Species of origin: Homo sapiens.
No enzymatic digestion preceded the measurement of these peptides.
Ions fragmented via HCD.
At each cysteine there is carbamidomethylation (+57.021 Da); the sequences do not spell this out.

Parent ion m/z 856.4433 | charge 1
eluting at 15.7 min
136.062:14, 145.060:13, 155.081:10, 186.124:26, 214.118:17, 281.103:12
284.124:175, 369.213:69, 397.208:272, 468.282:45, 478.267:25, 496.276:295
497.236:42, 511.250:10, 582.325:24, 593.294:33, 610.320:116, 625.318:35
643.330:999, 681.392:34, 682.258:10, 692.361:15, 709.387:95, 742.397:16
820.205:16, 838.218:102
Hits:
- NVPGEIVE (99%)
Molecular formula: C37H61N9O14 | Matched intensity: 87% | Backbone bonds with an ion: 5 of 7 | Protein: Beta-casein (CSN2, P02666) | Location: 22-29 | Protein's organism: Bos taurus | Measured neutral mass: 855.436 Da
Matched peaks: 155.081 int PG; 186.124 a(2); 214.118 b(2); 284.124 int PGE; 397.208 int PGEI; 496.276 int PGEIV; 497.236 b(5); 582.325 a(6); 593.294 b(6)-NH3; 610.320 b(6); 625.318 y(6)-H2O; 643.330 y(6); 681.392 a(7); 692.361 b(7)-NH3; 709.387 b(7); 742.397 y(7)